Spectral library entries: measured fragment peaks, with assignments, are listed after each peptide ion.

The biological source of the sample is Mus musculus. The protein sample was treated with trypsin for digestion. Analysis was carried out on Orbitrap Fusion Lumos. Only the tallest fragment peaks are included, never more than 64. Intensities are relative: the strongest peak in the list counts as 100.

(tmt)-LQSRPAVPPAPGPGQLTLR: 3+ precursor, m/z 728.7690
120.081 <11>
136.076 <4>
141.103 <4>
155.082 <6>
158.093 <5> y1-NH3
167.118 <5>
169.097 <4>
175.119 <19> y1
176.160 <4>
187.144 <4>
188.160 <5>
195.113 <5>
230.171 <60> cleaved tag
248.181 <100>
266.150 <6> PPA internal
283.141 <7> PGQ internal
331.218 <4>
340.162 <4> GPGQ internal
343.255 <10> b1
357.728 <6> b4++
376.276 <20>
392.738 <4> y7++
393.237 <6>
427.774 <9>
441.772 <11> b6++
469.774 <7> y9++
471.314 <11> b2
473.330 <7>
476.956 <5>
477.309 <18>
491.307 <9> b7++
497.855 <4>
502.337 <4> y4
517.320 <4>
525.835 <5>
539.834 <6> b8++
540.334 <6> b3-H2O
588.359 <7> b9++
610.382 <6>
623.879 <7> b10++
659.400 <6>
696.908 <4>
697.416 <9> b4-NH3
700.915 <6> b12++
707.422 <7>
784.469 <4> y7
795.482 <4>
841.490 <9> y8
865.506 <6> b6-NH3
882.535 <7> b6
921.519 <6> y18++
938.542 <17> y9
953.610 <13> a7
981.611 <4> b7
982.609 <4> b7 isotope
1009.584 <4> y10
1014.083 <10>
1015.587 <9>
1106.638 <7> y11
1107.634 <9>
1203.683 <10> y12
1218.752 <7> a10
1246.741 <4> b10
1270.498 <4>
Posterior probability: 99%

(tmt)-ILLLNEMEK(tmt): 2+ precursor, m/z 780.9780
120.081 <9>
136.076 <6>
159.092 <2>
173.150 <4>
175.119 <4>
175.157 <3>
176.160 <4>
186.153 <4>
188.160 <8>
199.181 <3> LL-CO internal
212.103 <3>
213.087 <2>
227.176 <3> LL internal
228.135 <3> LN internal
229.167 <2>
230.171 <100> cleaved tag
244.093 <3> NE internal
248.181 <14>
313.244 <2>
315.260 <27> a1
342.271 <4>
343.255 <41> b1
344.214 <2>
357.177 <2> LNE internal
376.277 <29> y1
377.239 <3>
428.344 <5> a2
441.738 <2>
442.238 <3>
456.339 <36> b2
471.314 <2>
475.255 <2>
475.344 <2>
476.308 <6>
491.304 <2>
505.319 <7> y2
539.340 <3>
541.429 <4> a3
569.423 <24> b3
584.397 <2>
636.360 <10> y3
654.367 <2>
654.513 <2> a4
661.333 <3>
682.507 <8> b4
697.481 <2>
732.371 <4>
747.392 <2> y4-H2O
765.402 <5> y4
796.551 <6> b5
803.407 <3>
862.421 <2> y5-NH3
879.445 <10> y5
882.469 <2>
897.599 <2> a6
925.593 <5> b6
992.529 <9> y6
1056.633 <2> b7
1105.613 <5> y7
1185.675 <2> b8
1218.698 <5> y8
1402.818 <2>
1403.821 <5>
1405.824 <4>
Posterior probability: 99%